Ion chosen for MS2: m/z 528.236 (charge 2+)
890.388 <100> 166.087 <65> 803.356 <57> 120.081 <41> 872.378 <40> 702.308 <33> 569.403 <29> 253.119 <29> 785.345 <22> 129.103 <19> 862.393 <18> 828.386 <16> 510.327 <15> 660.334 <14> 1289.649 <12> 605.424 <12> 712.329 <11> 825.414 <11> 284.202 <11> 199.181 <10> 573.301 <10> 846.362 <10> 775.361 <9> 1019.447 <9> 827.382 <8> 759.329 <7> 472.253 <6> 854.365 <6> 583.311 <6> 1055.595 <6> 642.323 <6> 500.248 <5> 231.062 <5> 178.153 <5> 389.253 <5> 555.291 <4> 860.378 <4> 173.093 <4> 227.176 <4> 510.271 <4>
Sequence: DDIRSDTSF (near certain, 99%)
Intensity explained: 66%
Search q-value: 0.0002
From protein: Annexin A4 (ANXA4, P09525)
Taxon: Homo sapiens
Marked peaks:
166.087  y1
253.119  y2
712.329  y6
825.414  y7
231.062  b2
500.248  b4
702.308  b6
803.356  b7
890.388  b8
785.345  b7-H2O
872.378  b8-H2O
472.253  a4
775.361  a7
862.393  a8
120.081  imm. F

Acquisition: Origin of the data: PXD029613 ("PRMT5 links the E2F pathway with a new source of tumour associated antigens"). The sample was obtained from Homo sapiens. Conditions of this sample: strain: HCT116; material: colon cancer cells. The peptides were not produced by a protease digestion step. Source instrument: Orbitrap Fusion Lumos.